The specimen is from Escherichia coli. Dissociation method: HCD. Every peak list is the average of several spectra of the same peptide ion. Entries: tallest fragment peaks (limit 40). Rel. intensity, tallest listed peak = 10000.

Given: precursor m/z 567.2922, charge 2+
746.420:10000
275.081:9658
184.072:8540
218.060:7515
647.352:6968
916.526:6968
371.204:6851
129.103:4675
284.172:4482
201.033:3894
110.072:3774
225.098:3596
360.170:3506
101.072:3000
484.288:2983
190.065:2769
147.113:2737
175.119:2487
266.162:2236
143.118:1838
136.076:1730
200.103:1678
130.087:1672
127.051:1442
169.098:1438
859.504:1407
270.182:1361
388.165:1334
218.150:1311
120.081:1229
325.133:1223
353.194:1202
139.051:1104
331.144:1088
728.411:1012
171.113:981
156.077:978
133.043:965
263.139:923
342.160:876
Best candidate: GC[Carbamidomethyl]GIVYISHK
Chance of being right: 0.99
Modified residues: carbamidomethylation on C2; Formula: C50H80N14O14S; Calculated monoisotopic mass: 1132.5699 Da; Bonds covered: 8 of 9; Protein: Galactose/methyl galactoside import ATP-binding protein MglA (mglA, P0AAG8); Residues: 199-208; Taxon: Escherichia coli
Peak labels: immonium H (110.072), y1-H2O (129.103), y1-NH3 (130.087), immonium C(cam) (133.043), immonium Y (136.076), GI-CO internal (143.118), y1 (147.113), GI internal (171.113), a2 (190.065), b2 (218.060), SH internal (225.098), VY internal (263.139), y2-H2O (266.162), GIV internal (270.182), b3 (275.081), y2 (284.172), C[Carbamidomethyl]GI internal (331.144), y3-H2O (353.194), a4 (360.170), y3 (371.204), b4 (388.165), y4 (484.288), y5 (647.352), y6-H2O (728.411), y6 (746.420), y7 (859.504), y8 (916.526)